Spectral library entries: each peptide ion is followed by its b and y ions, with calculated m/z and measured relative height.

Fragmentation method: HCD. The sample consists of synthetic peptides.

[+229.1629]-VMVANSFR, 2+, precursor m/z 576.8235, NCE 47
[175.119]=1.000(y1+)  [322.187]=0.140(y2+)  [329.239]=0.680(b1+)  [409.219]=0.160(y3+)
[460.279]=0.680(b2+)  [523.262]=0.040(y4+)  [559.348]=0.430(b3+)  [594.299]=0.060(y5+)
[630.385]=0.280(b4+)  [693.368]=0.040(y6+)  [744.428]=0.120(b5+)  [824.408]=0.090(y7+)
[831.460]=0.030(b6+)

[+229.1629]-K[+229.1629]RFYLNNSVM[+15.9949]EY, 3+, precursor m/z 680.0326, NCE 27
[182.081]=0.100(y1+)  [311.124]=0.030(y2+)  [458.159]=0.160(y3+)  [527.334]=0.010(b4++)
[583.876]=0.030(b5++)  [640.898]=0.050(b6++)  [697.919]=0.190(b7++)  [741.435]=0.740(b8++)
[790.969]=1.000(b9++)  [864.487]=0.570(b10++)  [929.008]=0.230(b11++)

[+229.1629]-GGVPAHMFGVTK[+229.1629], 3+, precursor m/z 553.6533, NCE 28
[374.719]=1.000(b6++)  [376.276]=0.060(y1+)  [440.239]=0.360(b7++)  [443.282]=0.050(b3+)
[477.323]=0.150(y2+)  [513.773]=0.110(b8++)  [524.794]=0.030(y7++)  [542.284]=0.110(b9++)
[576.392]=0.040(y3+)  [591.818]=0.040(b10++)  [611.371]=0.150(b5+)  [633.413]=0.130(y4+)
[748.430]=0.020(b6+)  [780.482]=0.140(y5+)  [911.522]=0.050(y6+)

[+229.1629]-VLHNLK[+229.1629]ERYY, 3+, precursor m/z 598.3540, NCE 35
[182.081]=0.500(y1+)  [290.194]=0.357(b3++)  [329.239]=1.000(b1+)  [345.145]=0.143(y2+)
[347.216]=0.571(b4++)  [403.758]=0.143(b5++)  [442.323]=0.857(b2+)  [501.246]=0.357(y3+)
[550.819]=0.214(y6++)  [579.382]=0.357(b3+)  [582.387]=0.286(b6++)  [607.840]=0.214(y7++)
[630.288]=0.143(y4+)  [646.908]=0.500(b7++)  [676.370]=0.571(y8++)  [693.424]=0.214(b4+)
[732.912]=0.571(y9++)  [806.509]=0.143(b5+)  [987.546]=0.071(y5+)  [1100.630]=0.143(y6+)
[1214.673]=0.071(y7+)

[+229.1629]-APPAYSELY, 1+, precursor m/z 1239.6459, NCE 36
[182.081]=0.030(y1+)  [295.165]=0.050(y2+)  [301.207]=1.000(b1+)  [398.260]=0.310(b2+)
[566.350]=0.240(b4+)  [729.413]=0.140(b5+)  [816.445]=0.110(b6+)  [842.393]=0.100(y7+)
[939.446]=0.720(y8+)  [945.488]=0.170(b7+)  [1058.572]=0.030(b8+)

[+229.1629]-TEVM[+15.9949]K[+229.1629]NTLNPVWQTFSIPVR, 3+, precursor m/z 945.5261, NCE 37
[175.119]=0.705(y1+)  [331.218]=0.341(b1+)  [371.240]=0.909(y3+)  [460.260]=0.659(b2+)
[484.324]=0.182(y4+)  [559.329]=0.386(b3+)  [571.356]=0.273(y5+)  [589.336]=0.159(b6++)
[639.860]=0.318(b7++)  [696.402]=0.205(b8++)  [718.425]=0.318(y6+)  [753.424]=0.795(b9++)
[801.950]=0.091(b10++)  [819.472]=1.000(y7+)  [851.484]=0.182(b11++)  [947.531]=0.477(y8+)
[1065.107]=0.091(y16++)  [1133.610]=0.773(y9+)  [1232.679]=0.114(y10+)  [1329.731]=0.705(y11+)
[1330.730]=0.614(b19++)  [1443.774]=0.250(y12+)  [1556.858]=0.068(y13+)

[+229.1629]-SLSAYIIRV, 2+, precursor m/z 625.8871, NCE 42
[118.086]=0.020(y1+)  [274.187]=0.110(y2+)  [317.202]=0.340(b1+)  [387.271]=0.060(y3+)
[430.286]=0.140(b2+)  [500.355]=0.030(y4+)  [517.318]=0.260(b3+)  [567.348]=0.100(b8++)
[588.355]=0.930(b4+)  [663.419]=0.040(y5+)  [734.456]=0.040(y6+)  [751.419]=1.000(b5+)
[821.488]=0.090(y7+)  [864.503]=0.300(b6+)  [934.572]=0.060(y8+)  [977.587]=0.110(b7+)

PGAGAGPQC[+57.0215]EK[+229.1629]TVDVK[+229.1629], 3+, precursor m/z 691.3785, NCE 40
[155.081]=0.890(b2+)  [226.119]=0.520(b3+)  [283.140]=0.460(b4+)  [354.177]=0.170(b5+)
[376.276]=0.480(y1+)  [411.199]=0.070(b6+)  [475.344]=1.000(y2+)  [574.376]=0.230(y6++)
[590.371]=0.490(y3+)  [636.310]=0.020(b8+)  [638.897]=0.170(y7++)  [689.440]=0.180(y4+)
[718.913]=0.350(y8++)  [782.942]=0.130(y9++)  [790.487]=0.250(y5+)  [799.396]=0.030(b14++)
[831.468]=0.410(y10++)  [859.979]=0.480(y11++)  [895.498]=0.110(y12++)  [924.008]=0.160(y13++)
[959.527]=0.080(y14++)  [988.038]=0.160(y15++)  [1147.745]=0.040(y6+)  [1276.788]=0.020(y7+)
[1436.818]=0.030(y8+)